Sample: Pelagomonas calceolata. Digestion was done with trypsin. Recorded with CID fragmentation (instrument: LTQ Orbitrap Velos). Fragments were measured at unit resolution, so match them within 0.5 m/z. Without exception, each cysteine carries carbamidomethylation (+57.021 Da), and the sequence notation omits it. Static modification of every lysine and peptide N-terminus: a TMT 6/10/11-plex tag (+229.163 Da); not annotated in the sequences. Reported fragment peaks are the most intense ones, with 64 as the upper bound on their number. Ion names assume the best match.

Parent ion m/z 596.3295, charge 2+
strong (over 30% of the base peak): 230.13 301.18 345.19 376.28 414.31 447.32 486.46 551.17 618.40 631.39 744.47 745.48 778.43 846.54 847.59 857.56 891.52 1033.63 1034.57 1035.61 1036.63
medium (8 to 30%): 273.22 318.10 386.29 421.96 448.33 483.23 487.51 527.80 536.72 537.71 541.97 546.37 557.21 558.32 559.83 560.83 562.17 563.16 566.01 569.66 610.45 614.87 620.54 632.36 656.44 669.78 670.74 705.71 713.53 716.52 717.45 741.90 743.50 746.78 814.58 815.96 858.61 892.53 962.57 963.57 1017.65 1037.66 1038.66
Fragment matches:
mz,ion
618.40,y5
778.43,y6
891.52,y7
301.18,b1
414.31,b2
631.39,b4
744.47,b5
857.56,b6
1017.65,b7
273.22,a1
386.29,a2
546.37,a3
716.52,a5
632.36,b4 isotope
745.48,b5 isotope
858.61,b6 isotope
892.53,y7 isotope
Match: ALCGLLCR 99%
Formula: C47[13C]4H91N14[15N]O13S2; Mass error: -1.9 ppm; Explained intensity: 30%; Backbone bonds with an ion: 7 of 7; Order not fixed by the main ion series: none